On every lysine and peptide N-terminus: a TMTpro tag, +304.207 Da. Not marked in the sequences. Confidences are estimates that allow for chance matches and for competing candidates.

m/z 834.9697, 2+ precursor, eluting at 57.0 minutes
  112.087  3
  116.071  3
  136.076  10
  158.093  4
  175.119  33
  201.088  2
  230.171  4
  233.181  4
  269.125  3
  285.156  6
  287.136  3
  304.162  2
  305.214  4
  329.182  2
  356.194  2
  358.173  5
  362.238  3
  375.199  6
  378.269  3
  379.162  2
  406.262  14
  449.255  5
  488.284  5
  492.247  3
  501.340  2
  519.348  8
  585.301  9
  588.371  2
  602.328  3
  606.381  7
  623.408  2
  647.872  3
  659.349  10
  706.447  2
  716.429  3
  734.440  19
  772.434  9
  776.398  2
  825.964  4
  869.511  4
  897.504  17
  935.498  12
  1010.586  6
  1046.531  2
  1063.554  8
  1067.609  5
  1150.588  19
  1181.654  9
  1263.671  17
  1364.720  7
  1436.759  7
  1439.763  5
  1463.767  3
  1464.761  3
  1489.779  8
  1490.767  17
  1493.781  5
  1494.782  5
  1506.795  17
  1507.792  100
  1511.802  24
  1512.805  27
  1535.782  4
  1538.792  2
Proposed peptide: TLSQYLGNIAER
Estimated confidence: high
PTMs: only the fixed ones
Molecular formula: C67[13C]7H122N18[15N]2O23
Calculated mass: 1667.9167 Da
Mass error: +4.9 ppm
Intensity explained: 52%
Bonds covered: 11 of 11
Protein's organism: Mus musculus
Neutral mass: 1667.925 Da
Residues whose order the peaks leave open: none
Annotated peaks: immonium R-NH3 at 112.09 | immonium Y at 136.08 | y1-NH3 at 158.09 | y1 at 175.12 | int AE at 201.09 | int LGN at 285.16 | y2-NH3 at 287.14 | y2 at 304.16 | whole tag at 305.21 | int LSQ at 329.18 | int GNIA at 356.19 | y3-NH3 at 358.17 | y3 at 375.20 | a1 at 378.27 | int SQY at 379.16 | b1 at 406.26 | y4 at 488.28 | int LSQY at 492.25 | b2-H2O at 501.34 | b2 at 519.35 | y5-NH3 at 585.30 | b3-H2O at 588.37 | y5 at 602.33 | b3 at 606.38 | y6 at 659.35 | a4 at 706.45 | b4-H2O at 716.43 | b4 at 734.44 | y7 at 772.43 | precursor-H2O^2 at 825.96 | a5 at 869.51 | b5 at 897.50 | y8 at 935.50 | b6 at 1010.59 | y9-NH3 at 1046.53 | y9 at 1063.55 | b7 at 1067.61 | y10 at 1150.59 | b8 at 1181.65 | y11 at 1263.67

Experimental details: Source organism: Mus musculus. Recorded for this sample: run type: fraction series; material: white adipose tissue; fraction: basic pH reverse phase fraction 40. The proteins were cleaved with trypsin. Peptides were fragmented with HCD and the spectra were recorded on Q Exactive HF.